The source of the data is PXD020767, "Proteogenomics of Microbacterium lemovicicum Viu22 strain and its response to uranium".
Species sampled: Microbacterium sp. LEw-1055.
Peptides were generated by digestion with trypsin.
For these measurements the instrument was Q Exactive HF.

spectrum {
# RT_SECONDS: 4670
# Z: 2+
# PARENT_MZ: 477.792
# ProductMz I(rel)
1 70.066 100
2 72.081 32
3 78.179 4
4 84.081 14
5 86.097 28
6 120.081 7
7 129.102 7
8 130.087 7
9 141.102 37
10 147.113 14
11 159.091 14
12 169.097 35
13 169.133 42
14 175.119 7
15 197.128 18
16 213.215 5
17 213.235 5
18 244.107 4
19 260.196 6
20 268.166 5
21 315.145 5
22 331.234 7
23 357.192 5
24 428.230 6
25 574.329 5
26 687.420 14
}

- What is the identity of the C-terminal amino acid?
  K = lysine.

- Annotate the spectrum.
  y1: 147.113
y2: 260.196
y3: 331.234
y5: 574.329
y6: 687.420
b2: 169.097
b3: 268.166
y1-H2O: 129.102
y1-NH3: 130.087
a2: 141.102
internal PV-CO: 169.133
internal PV: 197.128
internal GW: 244.107
internal GWA: 315.145
internal LGW: 357.192
internal LGWA: 428.230
imm. P: 70.066
imm. V: 72.081
imm. K-NH3: 84.081
imm. L/I: 86.097
imm. W: 159.091

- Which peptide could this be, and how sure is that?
  APVLGWALK (prob. 99%)

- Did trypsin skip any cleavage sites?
  There are none.

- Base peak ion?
  The ion imm. P gives the peak at m/z 70.066; it corresponds to the immonium ion of proline.

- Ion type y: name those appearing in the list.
  y1, y2, y3, y5 and y6.